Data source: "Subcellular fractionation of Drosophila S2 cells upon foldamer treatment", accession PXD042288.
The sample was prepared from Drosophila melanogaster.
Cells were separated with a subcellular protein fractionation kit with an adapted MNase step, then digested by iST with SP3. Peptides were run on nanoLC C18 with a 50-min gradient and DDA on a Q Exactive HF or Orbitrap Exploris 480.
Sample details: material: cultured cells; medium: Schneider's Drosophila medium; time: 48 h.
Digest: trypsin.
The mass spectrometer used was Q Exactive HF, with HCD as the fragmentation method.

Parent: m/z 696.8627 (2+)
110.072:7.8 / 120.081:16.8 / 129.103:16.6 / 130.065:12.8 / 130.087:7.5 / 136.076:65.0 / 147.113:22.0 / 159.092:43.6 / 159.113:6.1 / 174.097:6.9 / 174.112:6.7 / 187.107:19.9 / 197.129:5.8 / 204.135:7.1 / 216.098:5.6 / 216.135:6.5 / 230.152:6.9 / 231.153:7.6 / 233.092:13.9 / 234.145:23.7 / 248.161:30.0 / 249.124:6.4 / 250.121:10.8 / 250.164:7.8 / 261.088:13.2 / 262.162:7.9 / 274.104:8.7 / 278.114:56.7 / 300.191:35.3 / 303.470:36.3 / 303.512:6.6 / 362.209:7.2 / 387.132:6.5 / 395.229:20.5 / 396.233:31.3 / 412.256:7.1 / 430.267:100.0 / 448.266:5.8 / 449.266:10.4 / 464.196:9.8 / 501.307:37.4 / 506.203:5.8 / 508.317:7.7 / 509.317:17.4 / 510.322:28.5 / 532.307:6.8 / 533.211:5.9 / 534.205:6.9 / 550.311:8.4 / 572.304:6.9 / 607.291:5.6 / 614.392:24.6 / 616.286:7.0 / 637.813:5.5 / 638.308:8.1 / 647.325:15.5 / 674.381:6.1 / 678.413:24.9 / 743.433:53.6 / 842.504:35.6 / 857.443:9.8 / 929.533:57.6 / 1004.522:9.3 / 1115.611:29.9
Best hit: YNWSVEIAPVSK
Chance of being right: 99%
Modified residues: none; Molecular formula: C65H97N15O19; Precursor mass error: +1.7 ppm; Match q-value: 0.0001; Source protein: 60S ribosomal export protein NMD3 (Nmd3, Q9UB80); Protein positions: 249-260; Taxon: Drosophila melanogaster; Neutral mass: 1391.711 Da; Stretches of unproven order: Y1-N2, P9-V10
What each peak is:
mz,ion
129.103,y1-H2O
130.087,y1-NH3
136.076,Imm-Y
147.113,y1
159.092,Imm-W
159.113,int(SV-CO)
187.107,int(SV)
197.129,int(PV)
216.135,y2-H2O
234.145,y2
250.121,a2
261.088,b2-NH3
278.114,b2
412.256,y4-H2O
430.267,y4
464.196,b3
501.307,y5
533.211,b4-H2O
534.205,b4-NH3
614.392,y6
743.433,y7
842.504,y8
929.533,y9
1115.611,y10